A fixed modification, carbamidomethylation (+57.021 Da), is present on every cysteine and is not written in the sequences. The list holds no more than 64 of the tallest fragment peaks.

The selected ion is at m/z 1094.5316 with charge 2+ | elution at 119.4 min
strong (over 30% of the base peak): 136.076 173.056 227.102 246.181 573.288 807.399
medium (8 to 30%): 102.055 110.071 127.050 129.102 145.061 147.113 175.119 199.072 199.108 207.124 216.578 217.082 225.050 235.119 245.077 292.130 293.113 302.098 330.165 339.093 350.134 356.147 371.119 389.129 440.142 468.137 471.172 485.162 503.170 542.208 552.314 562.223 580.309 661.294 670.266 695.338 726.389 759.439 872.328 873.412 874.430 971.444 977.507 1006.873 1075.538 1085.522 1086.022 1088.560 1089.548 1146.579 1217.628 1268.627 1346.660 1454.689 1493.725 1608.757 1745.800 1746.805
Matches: {"VETLHDFEAANSDELTLQR": 0.99}
Formula: C93H146N26O35
Explained intensity: 26%
Backbone bonds with an ion: 10 of 18
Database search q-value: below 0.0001
Protein: Amphiphysin (AMPH, P49418)
Protein positions: 627-645
Taxon: Homo sapiens
Observed mass: 2187.049 Da
Order not fixed by the main ion series: V1-T3, N11-D13, E14-Q18
Annotated peaks:
175.119	y1 +R
759.439	y6
1075.538	y9 +NSD
1146.579	y10 +A
1217.628	y11 +A
1346.660	y12 +E
1493.725	y13 +F
1608.757	y14 +D
1745.800	y15 +H
873.412	y15^2+
330.165	b3 +VET
580.309	b5 +LH
695.338	b6 +D
971.444	b8 +FE
552.314	a5
1085.522	p-H2O^2+
1086.022	p-NH3^2+
102.055	Imm-E
110.071	Imm-H
1746.805	y15 isotope

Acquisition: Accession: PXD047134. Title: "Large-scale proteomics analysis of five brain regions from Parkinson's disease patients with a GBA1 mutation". Species of origin: Homo sapiens. Sample details: material: brain tissue; clinical group: idiopathic Parkinson's disease. The peptides come from proteins digested with trypsin. Spectra were recorded on Q Exactive HF using HCD fragmentation.